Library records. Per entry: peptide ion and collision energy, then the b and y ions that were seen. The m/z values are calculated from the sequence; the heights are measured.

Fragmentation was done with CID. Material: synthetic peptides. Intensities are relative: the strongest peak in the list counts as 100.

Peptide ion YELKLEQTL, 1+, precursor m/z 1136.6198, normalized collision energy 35
361.208	1	y3
406.197	24	b3
490.251	2	y4
534.292	20	b4
603.335	2	y5
647.376	70	b5
731.430	36	y6
776.419	87	b6
844.514	90	y7
904.477	93	b7
973.556	2	y8
1005.525	100	b8

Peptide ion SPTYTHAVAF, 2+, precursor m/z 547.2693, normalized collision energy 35
166.086	25	y1
185.092	4	b2
237.123	47	y2
286.140	2	b3
336.192	3	y3
344.158	1	b6^2
379.677	8	b7^2
407.229	12	y4
429.211	25	b8^2
449.203	3	b4
455.227	50	y8^2
464.730	52	b9^2
503.753	11	y9^2
645.336	11	y6
687.310	4	b6
758.347	10	b7
808.399	7	y7
857.415	100	b8
909.446	11	y8
928.452	49	b9

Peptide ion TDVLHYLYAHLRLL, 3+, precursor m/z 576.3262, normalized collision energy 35
217.082	6	b2
316.150	15	b3
326.219	11	y5^2
361.737	4	y6^2
401.287	10	y3
421.724	1	b7^2
429.234	2	b4
443.269	9	y7^2
499.811	3	y8^2
503.256	2	b8^2
514.371	25	y4
538.774	23	b9^2
566.293	8	b5
581.343	3	y9^2
607.304	7	b10^2
649.872	100	y10^2
651.430	21	y5
663.846	2	b11^2
706.414	58	y11^2
722.467	10	y6
729.357	3	b6
741.896	6	b12^2
755.948	42	y12^2
798.438	5	b13^2
813.462	11	y13^2
842.441	6	b7
885.531	8	y7
998.615	6	y8
1005.504	4	b8
1076.541	5	b9
1161.678	2	y9

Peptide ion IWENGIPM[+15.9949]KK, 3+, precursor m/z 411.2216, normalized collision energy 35
147.113	5	y1
260.152	19	y4^2
275.208	3	y2
300.171	19	b2
345.204	4	y6^2
402.226	77	y7^2
422.243	3	y3
429.213	4	b3
466.747	85	y8^2
519.296	68	y4
543.256	11	b4
559.787	100	y9^2
600.278	35	b5
632.380	3	y5
689.401	1	y6

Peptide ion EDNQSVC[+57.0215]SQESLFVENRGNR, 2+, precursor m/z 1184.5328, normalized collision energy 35
596.315	1	y10^2
616.327	8	y5
768.382	2	y13^2
848.397	1	y14^2
941.447	3	y16^2
991.507	2	y8
1005.477	1	y17^2
1048.400	1	b9
1062.498	100	y18^2
1120.011	14	y19^2
1191.623	2	y10

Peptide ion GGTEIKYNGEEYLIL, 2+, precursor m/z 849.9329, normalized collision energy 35
245.186	2	y2
345.140	1	b4
358.270	1	y3
458.225	9	b5
521.333	2	y4
586.320	9	b6
650.376	2	y5
671.302	13	b12^2
727.844	93	b13^2
749.383	4	b7
784.386	100	b14^2
836.440	1	y7
863.426	5	b8
920.447	1	b9
950.483	1	y8
1049.490	5	b10
1113.546	2	y9
1178.532	6	b11
1241.641	3	y10
1341.596	6	b12
1454.680	16	b13

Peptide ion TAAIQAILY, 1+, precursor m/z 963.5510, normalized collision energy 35
357.213	5	b4
408.249	2	y3
485.272	5	b5
556.309	20	b6
607.345	8	y5
669.393	83	b7
720.429	4	y6
782.477	100	b8

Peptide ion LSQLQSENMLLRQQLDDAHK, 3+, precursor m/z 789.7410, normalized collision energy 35
284.172	3	y2
329.182	8	b3
355.209	4	y3
413.706	2	y7^2
442.266	9	b4
470.236	9	y4
477.736	2	y8^2
555.786	18	y9^2
570.325	6	b5
585.263	2	y5
612.328	14	y10^2
657.357	2	b6
668.870	12	y11^2
698.347	9	y6
707.380	8	b12^2
734.390	12	y12^2
771.409	13	b13^2
826.405	2	y7
835.438	7	b14^2
855.933	25	y14^2
891.980	7	b15^2
899.449	97	y15^2
900.442	20	b8
949.494	8	b16^2
954.464	29	y8
963.479	100	y16^2
1007.007	7	b17^2
1020.021	83	y17^2
1031.483	3	b9
1084.050	17	y18^2
1110.565	10	y9
1127.566	8	y19^2
1144.567	2	b10
1257.651	4	b11
1413.752	1	b12

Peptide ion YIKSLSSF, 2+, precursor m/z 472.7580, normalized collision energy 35
166.086	12	y1
253.118	10	y2
277.155	29	b2
340.150	7	y3
390.219	6	b7^2
391.226	2	y7^2
405.250	2	b3
540.266	5	y5
605.366	9	b5
668.361	100	y6
692.398	11	b6
779.430	19	b7
781.445	3	y7

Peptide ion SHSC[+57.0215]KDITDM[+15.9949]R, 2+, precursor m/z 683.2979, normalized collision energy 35
225.098	4	b2
312.130	2	b3
322.154	18	y2
472.161	2	b4
538.229	3	y4
571.252	11	y9^2
596.242	1	b10^2
600.256	4	b5
639.782	5	y10^2
651.313	100	y5
715.283	6	b6
766.340	7	y6
828.367	4	b7
894.435	3	y7
929.415	2	b8
1044.442	36	b9
1054.466	5	y8
1141.498	9	y9
1191.477	2	b10

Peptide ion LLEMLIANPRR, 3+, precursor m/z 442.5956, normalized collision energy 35
227.175	6	b2
307.180	1	y5^2
356.218	10	b3
363.722	4	y6^2
420.264	4	y7^2
485.784	8	y8^2
550.306	100	y9^2
606.848	5	y10^2

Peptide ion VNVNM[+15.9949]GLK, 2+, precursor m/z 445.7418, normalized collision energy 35
147.113	10	y1
214.119	56	b2
260.197	4	y2
289.652	1	y5^2
313.187	15	b3
317.218	12	y3
339.186	4	y6^2
396.208	28	y7^2
427.230	26	b4
464.254	6	y4
574.265	5	b5
578.297	60	y5
631.287	3	b6
677.365	100	y6
744.371	15	b7
791.408	26	y7